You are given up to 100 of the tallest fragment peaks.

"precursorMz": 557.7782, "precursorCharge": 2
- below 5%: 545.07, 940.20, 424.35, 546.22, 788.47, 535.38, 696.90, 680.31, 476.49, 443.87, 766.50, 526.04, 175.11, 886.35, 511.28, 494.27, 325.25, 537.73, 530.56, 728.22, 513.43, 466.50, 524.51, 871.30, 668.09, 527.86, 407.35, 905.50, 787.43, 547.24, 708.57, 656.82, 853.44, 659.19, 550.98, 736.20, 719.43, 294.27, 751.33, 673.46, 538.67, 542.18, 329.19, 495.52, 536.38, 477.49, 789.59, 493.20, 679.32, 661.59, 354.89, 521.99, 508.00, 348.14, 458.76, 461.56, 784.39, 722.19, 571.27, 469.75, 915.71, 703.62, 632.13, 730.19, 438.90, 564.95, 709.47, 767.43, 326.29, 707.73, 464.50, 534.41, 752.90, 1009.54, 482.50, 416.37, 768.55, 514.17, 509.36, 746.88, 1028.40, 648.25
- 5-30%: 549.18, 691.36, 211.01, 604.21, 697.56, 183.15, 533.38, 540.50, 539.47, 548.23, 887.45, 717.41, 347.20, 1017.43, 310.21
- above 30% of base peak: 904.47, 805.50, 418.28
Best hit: PIVNSADAGDR, 0.99
Mods: none
Cleavages seen: 9 of 10
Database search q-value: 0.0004
Order not fixed by the main ion series: G9-D10
Identified fragments:
175.11: y1
347.20: y3
418.28: y4
533.38: y5
604.21: y6
691.36: y7
805.50: y8
904.47: y9
1017.43: y10
211.01: b2
310.21: b3
424.35: b4
511.28: b5
697.56: b7
788.47: y8-NH3
886.35: y9-H2O
887.45: y9-NH3
407.35: b4-NH3
494.27: b5-NH3
680.31: b7-NH3
183.15: a2
534.41: y5 13C
789.59: y8-NH3 13C
905.50: y9 13C

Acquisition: The study's record names Acetobacterium wieringae and Anaerotignum neopropionicum DSM 3847. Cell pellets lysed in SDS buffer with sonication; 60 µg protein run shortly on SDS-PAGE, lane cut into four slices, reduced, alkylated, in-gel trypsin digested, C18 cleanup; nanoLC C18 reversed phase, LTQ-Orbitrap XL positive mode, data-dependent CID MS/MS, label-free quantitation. Enzyme used for proteolysis: trypsin. Fragmentation: CID. Low-resolution MS/MS; allow 0.5 m/z on fragment masses.